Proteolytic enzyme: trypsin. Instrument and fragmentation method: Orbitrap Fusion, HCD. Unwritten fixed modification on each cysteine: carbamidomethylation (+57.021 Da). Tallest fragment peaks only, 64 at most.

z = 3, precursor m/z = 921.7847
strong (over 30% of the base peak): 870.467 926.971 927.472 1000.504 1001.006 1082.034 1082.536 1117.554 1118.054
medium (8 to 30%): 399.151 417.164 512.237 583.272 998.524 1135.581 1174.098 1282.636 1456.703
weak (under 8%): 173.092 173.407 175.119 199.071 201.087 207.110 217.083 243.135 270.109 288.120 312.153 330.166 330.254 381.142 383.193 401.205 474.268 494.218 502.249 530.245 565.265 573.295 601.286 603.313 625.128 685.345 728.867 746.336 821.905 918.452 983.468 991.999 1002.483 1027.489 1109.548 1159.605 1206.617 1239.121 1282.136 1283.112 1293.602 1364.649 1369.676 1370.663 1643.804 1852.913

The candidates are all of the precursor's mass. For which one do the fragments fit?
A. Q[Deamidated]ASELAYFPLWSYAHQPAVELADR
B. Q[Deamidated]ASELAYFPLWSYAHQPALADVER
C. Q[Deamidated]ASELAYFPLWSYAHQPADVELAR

Candidate A, Q[Deamidated]ASELAYFPLWSYAHQPAVELADR. Matching b and y ions: 24 for A, 22 for B and 22 for C.

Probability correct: 99%
Fragment matches:
173.092,a2
175.119,y1
199.071,int(SE-H2O)
201.087,b2
217.083,int(SE)
243.135,int(EL)
270.109,b3-H2O
288.120,b3
312.153,int(SEL-H2O)
330.166,int(SEL)
399.151,b4-H2O
401.205,int(ASEL)
417.164,b4
474.268,y4
502.249,a5
512.237,b5-H2O
530.245,b5
583.272,b6-H2O
601.286,b6
603.313,y5
685.345,y12++
728.867,y13++
746.336,b7-H2O
821.905,y14++
870.467,y8
918.452,y16-NH3++
926.971,y16++
927.472,y16++ 13C
991.999,y17-NH3++
998.524,y9
1000.504,y17++
1001.006,y17++ 13C
1082.034,y18++
1082.536,y18++ 13C
1117.554,y19++
1118.054,y19++ 13C
1135.581,y10
1174.098,y20++
1206.617,y11
1282.136,y22++
1282.636,y22++ 13C
1369.676,y12
1456.703,y13
1852.913,y16